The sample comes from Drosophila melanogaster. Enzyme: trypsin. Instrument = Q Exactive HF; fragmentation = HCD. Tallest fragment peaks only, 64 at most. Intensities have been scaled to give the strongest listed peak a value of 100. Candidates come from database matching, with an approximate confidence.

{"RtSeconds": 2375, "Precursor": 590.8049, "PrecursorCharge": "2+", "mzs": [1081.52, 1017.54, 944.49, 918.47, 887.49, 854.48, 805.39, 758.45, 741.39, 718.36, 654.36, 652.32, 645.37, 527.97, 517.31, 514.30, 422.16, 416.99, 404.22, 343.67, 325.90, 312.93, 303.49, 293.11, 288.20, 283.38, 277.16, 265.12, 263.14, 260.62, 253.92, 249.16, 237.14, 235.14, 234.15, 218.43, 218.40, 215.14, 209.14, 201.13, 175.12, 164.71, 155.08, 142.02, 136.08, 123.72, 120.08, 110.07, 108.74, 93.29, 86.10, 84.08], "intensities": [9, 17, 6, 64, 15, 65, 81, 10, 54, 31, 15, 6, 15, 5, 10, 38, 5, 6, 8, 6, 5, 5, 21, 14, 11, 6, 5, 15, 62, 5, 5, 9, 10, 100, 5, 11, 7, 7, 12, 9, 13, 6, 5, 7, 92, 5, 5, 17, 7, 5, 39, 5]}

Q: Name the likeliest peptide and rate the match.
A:
1) VYLSGM[+15.9949]PELR - near certain, 99%

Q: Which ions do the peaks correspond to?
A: 86.10 (L/I immonium); 136.08 (Y immonium); 175.12 (y1); 201.13 (int(LS)); 235.14 (a2); 249.16 (int(YL-28)); 263.14 (b2); 277.16 (int(YL)); 288.20 (y2); 514.30 (y4); 654.36 (y6-64); 718.36 (y6); 741.39 (y7-64); 805.39 (y7); 854.48 (y8-64); 918.47 (y8); 1017.54 (y9-64)

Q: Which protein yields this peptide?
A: Adaptor protein complex 1, mu subunit (AP-1mu, O62531), residues 204 to 213; it is shared, with other genes numbering 1.

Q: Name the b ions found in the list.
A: b2.